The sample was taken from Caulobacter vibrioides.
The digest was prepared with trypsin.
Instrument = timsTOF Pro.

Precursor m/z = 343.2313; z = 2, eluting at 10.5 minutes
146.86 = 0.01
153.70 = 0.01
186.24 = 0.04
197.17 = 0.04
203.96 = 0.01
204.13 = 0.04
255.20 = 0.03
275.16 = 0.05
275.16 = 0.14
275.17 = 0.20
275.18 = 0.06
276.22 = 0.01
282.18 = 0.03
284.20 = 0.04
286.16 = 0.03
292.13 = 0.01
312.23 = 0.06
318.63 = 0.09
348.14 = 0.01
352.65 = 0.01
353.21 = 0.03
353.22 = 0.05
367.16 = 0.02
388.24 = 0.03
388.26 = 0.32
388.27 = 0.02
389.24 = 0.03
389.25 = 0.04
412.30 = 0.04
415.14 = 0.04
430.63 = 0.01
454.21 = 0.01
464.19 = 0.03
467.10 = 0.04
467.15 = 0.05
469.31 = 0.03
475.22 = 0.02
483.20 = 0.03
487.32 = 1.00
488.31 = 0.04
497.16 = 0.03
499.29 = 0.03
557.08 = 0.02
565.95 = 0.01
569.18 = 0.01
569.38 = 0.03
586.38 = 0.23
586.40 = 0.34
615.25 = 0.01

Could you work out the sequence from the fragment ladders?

Neutral precursor mass: 684.448 Da, from m/z 343.2313 at charge 2+.

Reading the y ions from the C-terminus, with water plus a proton (19.018) as the start:
y2 204.13: +185.11 = a mass that would fit G + K
y3 275.17: +71.04 = A
y4 388.26: +113.09 = L/I
y5 487.32: +99.06 = V
y6 586.40: +99.08 = V
Taking the last y ion from MH+ leaves 99.06 = V

From these steps alone: VVVLA[185.11 Da]. L stands for leucine or isoleucine, which have the same mass.

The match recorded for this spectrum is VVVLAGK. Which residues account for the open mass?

185.11: GK, 185.116 by calculation
Peptide mass: 684.453 Da (calculated).

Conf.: firm, 99%
Ion assignments:
- 204.13: y_2
- 275.17: y_3
- 312.23: int VVL
- 388.26: y_4
- 487.32: y_5
- 586.40: y_6